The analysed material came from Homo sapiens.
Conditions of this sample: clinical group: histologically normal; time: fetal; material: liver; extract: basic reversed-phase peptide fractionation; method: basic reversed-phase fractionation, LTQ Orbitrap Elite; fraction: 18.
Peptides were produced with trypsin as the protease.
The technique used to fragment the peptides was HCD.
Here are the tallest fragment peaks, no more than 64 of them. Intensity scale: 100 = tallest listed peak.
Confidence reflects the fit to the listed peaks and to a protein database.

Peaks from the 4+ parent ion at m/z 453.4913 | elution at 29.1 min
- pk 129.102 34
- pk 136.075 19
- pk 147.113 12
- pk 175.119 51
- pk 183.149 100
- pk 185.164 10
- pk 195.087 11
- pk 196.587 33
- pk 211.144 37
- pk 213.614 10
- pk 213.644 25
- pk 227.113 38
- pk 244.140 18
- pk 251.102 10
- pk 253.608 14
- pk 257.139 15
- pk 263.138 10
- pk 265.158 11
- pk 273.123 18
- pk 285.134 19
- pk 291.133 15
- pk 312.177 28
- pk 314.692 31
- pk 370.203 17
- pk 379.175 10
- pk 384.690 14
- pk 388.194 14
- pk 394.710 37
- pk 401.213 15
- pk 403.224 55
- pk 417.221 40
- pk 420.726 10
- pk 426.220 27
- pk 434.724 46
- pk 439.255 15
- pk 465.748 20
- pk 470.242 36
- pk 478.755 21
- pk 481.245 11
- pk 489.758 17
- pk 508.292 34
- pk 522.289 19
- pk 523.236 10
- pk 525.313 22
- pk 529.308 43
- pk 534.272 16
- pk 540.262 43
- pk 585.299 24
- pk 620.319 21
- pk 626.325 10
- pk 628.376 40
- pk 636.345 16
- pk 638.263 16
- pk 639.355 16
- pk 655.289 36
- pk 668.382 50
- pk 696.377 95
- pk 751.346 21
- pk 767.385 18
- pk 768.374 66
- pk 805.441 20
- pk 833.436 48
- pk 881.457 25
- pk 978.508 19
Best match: SRPLANGHPILN(deam)NNHR (confidence 98%)
Elemental formula: C76H123N29O23
Theoretical neutral mass: 1809.9347 Da
Mass error: +0.8 ppm
Cleavages seen: 12 of 15
From protein: Ceramide synthase 2 (CERS2, Q96G23)
Observed mass: 1809.936 Da
Residues whose order the peaks leave open: S1-R2, P3-A5
Ions assigned:
175.119  y1
183.149  internal-PL-CO
195.087  internal-GH
211.144  internal-PL
213.614  y3++
227.113  b2-NH3
244.140  b2
312.177  y2
384.690  y6++
417.221  b8++
426.220  y3
439.255  internal-PILN(deam)
465.748  b9++
481.245  y8-NH3++
489.758  y8++
508.292  b5-NH3
522.289  b10++
523.236  y4-NH3
525.313  b5
540.262  y4
636.345  b12++
638.263  y5-NH3
639.355  b6
655.289  y5
668.382  a7
696.377  b7
751.346  y6-NH3
768.374  y6
805.441  a8
833.436  b8
881.457  y7
978.508  y8